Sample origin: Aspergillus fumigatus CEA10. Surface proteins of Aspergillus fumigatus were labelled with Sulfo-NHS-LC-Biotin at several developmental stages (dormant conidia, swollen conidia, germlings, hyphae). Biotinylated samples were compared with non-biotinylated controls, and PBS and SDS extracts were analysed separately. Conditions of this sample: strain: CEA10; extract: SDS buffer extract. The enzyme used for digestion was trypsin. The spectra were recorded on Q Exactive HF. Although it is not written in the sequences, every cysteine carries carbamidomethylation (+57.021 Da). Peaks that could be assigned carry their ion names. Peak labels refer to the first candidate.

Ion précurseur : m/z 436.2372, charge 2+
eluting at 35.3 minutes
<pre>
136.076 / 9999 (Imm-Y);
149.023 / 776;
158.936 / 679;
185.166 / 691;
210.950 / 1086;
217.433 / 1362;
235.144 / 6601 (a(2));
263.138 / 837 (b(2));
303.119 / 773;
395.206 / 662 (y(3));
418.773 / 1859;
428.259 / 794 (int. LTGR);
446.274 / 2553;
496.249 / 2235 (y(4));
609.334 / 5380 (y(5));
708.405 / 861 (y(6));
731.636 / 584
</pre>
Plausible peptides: {"YVLTGRY": 0.98}
Modified residues: none
Elemental formula: C41H62N10O11
Calculated mass: 870.4600 Da
Precursor error: -0.1 ppm
Explained intensity: 73%
Bonds covered: 4 of 6
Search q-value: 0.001
Organism: Streptomyces avidinii
Order taken from the database: G5-Y7